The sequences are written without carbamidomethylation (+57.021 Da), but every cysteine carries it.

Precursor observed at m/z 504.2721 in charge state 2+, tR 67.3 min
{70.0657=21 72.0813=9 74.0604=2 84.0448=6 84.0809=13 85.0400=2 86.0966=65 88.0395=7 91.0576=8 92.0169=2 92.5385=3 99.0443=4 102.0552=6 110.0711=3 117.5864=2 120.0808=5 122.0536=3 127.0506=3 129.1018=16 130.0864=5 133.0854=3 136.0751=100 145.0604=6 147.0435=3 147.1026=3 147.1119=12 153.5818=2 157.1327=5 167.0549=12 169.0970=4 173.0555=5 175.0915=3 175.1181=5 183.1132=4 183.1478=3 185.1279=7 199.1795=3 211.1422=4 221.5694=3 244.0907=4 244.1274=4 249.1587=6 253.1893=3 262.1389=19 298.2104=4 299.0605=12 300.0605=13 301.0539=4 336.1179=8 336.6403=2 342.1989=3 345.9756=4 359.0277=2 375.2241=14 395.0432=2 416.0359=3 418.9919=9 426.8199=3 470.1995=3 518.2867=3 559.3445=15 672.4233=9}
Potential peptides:
1. DGYLAILDK | almost certain, 99%
Modified residues: none | Molecular formula: C46H74N10O15 | Mass error: -3.8 ppm | Matched intensity: 61% | Bond coverage: 6 of 8 | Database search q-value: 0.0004 | Taxon: Nitrospira moscoviensis | Stretches of unproven order: D1-G2, A5-I6
Fragment matches: 147.1119 is y1 | 262.1389 is y2 | 375.2241 is y3 | 559.3445 is y5 | 672.4233 is y6 | 173.0555 is b2 | 336.1179 is b3 | 129.1018 is y1-18 | 130.0864 is y1-17 | 244.1274 is y2-18 | 88.0395 is a1 | 145.0604 is a2 | 157.1327 is LA-28 internal | 185.1279 is LA internal | 298.2104 is LAI internal | 342.1989 is ILD internal | 84.0809 is immonium K-17 | 86.0966 is immonium L/I | 136.0751 is immonium Y

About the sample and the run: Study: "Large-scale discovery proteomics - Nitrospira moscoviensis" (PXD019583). Sample from Nitrospira moscoviensis. Experimental condition: run type: fraction series; strain: M-1; genome: NZ_CP011801.1; material: cells; medium: NOB mineral salts medium with nitrite; setting: membrane bioreactor, steady state; extract: soluble protein fraction, high pH reversed-phase fractionated; fraction: high pH fraction 3. Protease: trypsin. MS/MS acquired on Q Exactive.